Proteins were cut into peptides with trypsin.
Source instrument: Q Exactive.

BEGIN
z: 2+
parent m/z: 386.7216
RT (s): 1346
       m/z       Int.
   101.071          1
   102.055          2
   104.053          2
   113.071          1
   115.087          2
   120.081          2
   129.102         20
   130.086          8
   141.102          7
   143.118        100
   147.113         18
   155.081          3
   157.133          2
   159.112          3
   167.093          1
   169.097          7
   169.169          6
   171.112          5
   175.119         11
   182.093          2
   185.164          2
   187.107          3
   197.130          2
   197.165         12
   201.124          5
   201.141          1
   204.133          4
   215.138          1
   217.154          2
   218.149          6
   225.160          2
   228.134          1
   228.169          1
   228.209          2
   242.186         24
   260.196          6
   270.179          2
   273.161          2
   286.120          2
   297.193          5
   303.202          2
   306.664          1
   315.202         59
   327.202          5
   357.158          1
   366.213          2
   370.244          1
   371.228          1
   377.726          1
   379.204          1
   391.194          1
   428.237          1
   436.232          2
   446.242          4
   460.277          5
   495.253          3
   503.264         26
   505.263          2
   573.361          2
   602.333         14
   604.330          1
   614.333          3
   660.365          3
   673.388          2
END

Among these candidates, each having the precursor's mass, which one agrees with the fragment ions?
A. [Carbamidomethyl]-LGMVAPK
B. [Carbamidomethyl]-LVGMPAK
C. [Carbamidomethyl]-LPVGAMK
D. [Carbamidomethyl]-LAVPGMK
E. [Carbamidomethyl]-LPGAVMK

B, that is, [Carbamidomethyl]-LVGMPAK. Count of matched b and y ions: 6 for A, 9 for B, 3 for C, 3 for D and 3 for E.

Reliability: strong, 90%
Peaks accounted for: 143.118 a1, 315.202 y3, 503.264 y5, 242.186 a2, 129.102 y1-H2O, 147.113 y1, 602.333 y6, 130.086 y1-NH3, 141.102 internal-PA-CO, 169.097 internal-PA, 218.149 y2, 327.202 b3, 201.124 y2-NH3, 171.112 b1, 297.193 y3-H2O, 446.242 y4, 104.053 immonium M, 286.120 internal-GMP, 270.179 b2, 357.158 internal-GMPA